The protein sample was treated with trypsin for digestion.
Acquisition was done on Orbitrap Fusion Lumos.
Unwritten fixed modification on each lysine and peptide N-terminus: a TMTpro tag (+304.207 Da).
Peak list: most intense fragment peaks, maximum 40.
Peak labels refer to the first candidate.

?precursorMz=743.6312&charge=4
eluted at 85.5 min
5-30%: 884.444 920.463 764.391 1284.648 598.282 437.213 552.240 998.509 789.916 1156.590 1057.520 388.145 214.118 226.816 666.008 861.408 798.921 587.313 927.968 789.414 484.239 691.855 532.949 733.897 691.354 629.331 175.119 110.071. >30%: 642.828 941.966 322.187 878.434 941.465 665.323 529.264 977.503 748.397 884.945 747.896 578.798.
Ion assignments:
175.119  y1 +R
322.187  y2 +F
437.213  y3 +D
552.240  y4 +D
665.323  y5 +L
764.391  y6 +V
878.434  y7 +N
977.503  y8 +V
920.463  b7
1057.520  b8 +H
529.264  b8++
1156.590  b9 +V
578.798  b9++
1284.648  b10 +Q
642.828  b10++
691.354  b11++ +P
747.896  b12++ +I
884.444  b15++ +TGD
941.465  b16++ +N
861.408  y7-NH3
789.414  b13-H2O++
214.118  internal-VN
388.145  internal-TGDN
484.239  internal-PITGD
598.282  internal-PITGDN
110.071  Imm-H
691.855  b11++ 13C
748.397  b12++ 13C
789.916  b13-H2O++ 13C
884.945  b15++ 13C
941.966  b16++ 13C
Peptide matches:
1. TAEGGAEHVQPITGDNIVNVLDDFR: confident, 99%
Matched intensity: 91%; Backbone bonds with an ion: 16 of 24; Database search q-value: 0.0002